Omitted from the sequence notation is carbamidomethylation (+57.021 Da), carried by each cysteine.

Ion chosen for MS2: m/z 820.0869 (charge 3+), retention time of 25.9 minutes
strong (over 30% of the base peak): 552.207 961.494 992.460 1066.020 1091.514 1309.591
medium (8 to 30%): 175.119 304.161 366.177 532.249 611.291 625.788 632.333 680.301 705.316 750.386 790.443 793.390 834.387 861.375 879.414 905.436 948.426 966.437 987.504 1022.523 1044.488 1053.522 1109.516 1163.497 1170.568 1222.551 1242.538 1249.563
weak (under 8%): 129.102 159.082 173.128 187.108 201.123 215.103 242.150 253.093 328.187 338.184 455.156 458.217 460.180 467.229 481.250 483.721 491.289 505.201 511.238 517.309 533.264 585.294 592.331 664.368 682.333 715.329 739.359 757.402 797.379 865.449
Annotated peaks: 129.102 is y1-H2O, 187.108 is a2, 215.103 is b2, 328.187 is b3, 481.250 is y10 2+, 491.289 is y5, 592.331 is y6, 750.386 is y8, 961.494 is y10, 1022.523 is y20 2+, 1066.020 is y21 2+
Best match: DVISAEDQSSRLPVPNSATGSLSK (90%)
Calculated monoisotopic mass: 2457.2347 Da; Error: +1.7 ppm; Bonds covered: 7 of 23; Protein match: Uncharacterized protein (PPAR00522_LOCUS154, A0A7S0YD06); Position in protein: 245-268

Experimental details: The sample originates from Polytomella sp. SAG 198.80. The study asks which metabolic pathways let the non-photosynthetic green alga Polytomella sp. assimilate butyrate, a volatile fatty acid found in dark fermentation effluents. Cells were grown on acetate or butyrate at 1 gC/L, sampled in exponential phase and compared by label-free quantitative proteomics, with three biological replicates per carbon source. The sample: strain: SAG 198.80; material: cells; medium: HBP medium with butyrate (1 gC/L); time: exponential growth phase. Digestion protease: trypsin. The instrument was Q Exactive HF.